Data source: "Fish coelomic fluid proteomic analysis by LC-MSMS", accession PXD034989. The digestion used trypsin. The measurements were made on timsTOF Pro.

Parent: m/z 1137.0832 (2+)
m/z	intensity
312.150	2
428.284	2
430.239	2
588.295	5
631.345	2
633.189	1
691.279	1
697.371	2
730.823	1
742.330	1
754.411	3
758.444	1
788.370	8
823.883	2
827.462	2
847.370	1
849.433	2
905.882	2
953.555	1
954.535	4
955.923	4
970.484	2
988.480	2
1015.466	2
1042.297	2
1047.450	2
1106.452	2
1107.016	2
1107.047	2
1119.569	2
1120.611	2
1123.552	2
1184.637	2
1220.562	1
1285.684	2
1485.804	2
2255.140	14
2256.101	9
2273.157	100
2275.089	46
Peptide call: VTATGTGEATVTMVSLYYALPK - very likely, 90%
PTMs: none
Chemical formula: C102H165N23O33S
Share of listed intensity explained: 54%
Bond coverage: 8 of 21
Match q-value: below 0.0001
Measured neutral mass: 2272.152 Da
Order taken from the database: V1-G7, E8-A9, T10-V11, S15-L16, A19-K22
Peak identities:
428.284 → y4
754.411 → y6
954.535 → y8
1184.637 → y10
1285.684 → y11
1485.804 → y13
588.295 → b7
788.370 → b9
988.480 → b11
1220.562 → b13
970.484 → b11-H2O
2273.157 → precursor